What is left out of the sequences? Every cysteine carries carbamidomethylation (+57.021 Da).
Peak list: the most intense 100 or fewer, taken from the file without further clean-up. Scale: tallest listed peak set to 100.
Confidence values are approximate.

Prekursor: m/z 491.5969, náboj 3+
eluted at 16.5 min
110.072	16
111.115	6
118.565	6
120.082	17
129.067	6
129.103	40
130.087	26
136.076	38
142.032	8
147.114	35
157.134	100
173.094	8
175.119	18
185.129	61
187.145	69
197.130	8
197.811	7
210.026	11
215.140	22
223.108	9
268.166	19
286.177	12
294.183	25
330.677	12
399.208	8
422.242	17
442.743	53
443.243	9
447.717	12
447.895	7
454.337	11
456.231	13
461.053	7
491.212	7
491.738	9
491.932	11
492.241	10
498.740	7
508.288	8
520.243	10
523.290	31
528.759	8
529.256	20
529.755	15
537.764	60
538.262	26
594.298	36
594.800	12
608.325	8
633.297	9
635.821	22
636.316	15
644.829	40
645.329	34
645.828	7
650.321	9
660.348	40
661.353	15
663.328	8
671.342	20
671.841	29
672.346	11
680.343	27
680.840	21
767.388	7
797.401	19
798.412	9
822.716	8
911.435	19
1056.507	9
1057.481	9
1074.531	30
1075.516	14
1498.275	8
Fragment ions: 147.114 y1 +K, 294.183 y2 +F, 422.242 y4 +GA, 523.290 y5 +T, 660.348 y6 +H, 330.677 y6^2, 797.401 y7 +H, 399.208 y7^2, 456.231 y8^2 +N, 537.764 y9^2 +Y, 594.298 y10^2 +L, 644.829 y11^2 +T, 680.343 y12^2 +A, 185.129 b2 +LA, 286.177 b3 +T, 129.103 y1-H2O, 130.087 y1-NH3, 447.717 y8-NH3^2, 1056.507 y9-H2O, 1057.481 y9-NH3, 528.759 y9-H2O^2, 529.256 y9-NH3^2, 635.821 y11-H2O^2, 671.342 y12-H2O^2, 671.841 y12-NH3^2, 268.166 b3-H2O, 157.134 a2, 129.067 internal GA, 173.094 internal AT, 187.145 internal TL-CO, 197.130 internal TL-H2O, 215.140 internal TL, 110.072 imm H, 120.082 imm F, 136.076 imm Y, 529.755 y9-NH3^2 M+1, 538.262 y9^2 M+1, 594.800 y10^2 M+1, 645.329 y11^2 M+1, 645.828 y11^2 M+2, 661.353 y6 M+1, 672.346 y12-NH3^2 M+1, 680.840 y12^2 M+1
Rank 1: LATLYNHHTGAFK
Match confidence: 0.99
Modified residues: none; Molecular formula: C68H101N19O18; Calculated mass: 1471.7572 Da; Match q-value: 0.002; From protein: Cilia- and flagella-associated protein 276 (Cfap276, Q9DAD0); Location: 75-87; Organism: Mus musculus; Order not fixed by the main ion series: G10-A11

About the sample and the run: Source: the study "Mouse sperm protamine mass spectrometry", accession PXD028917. This one is from Mus musculus. The sample: material: sperm; extract: acid-extracted protein, gel band of protamine 1 and 2. The digest was prepared with trypsin. The instrument in this experiment was Q Exactive.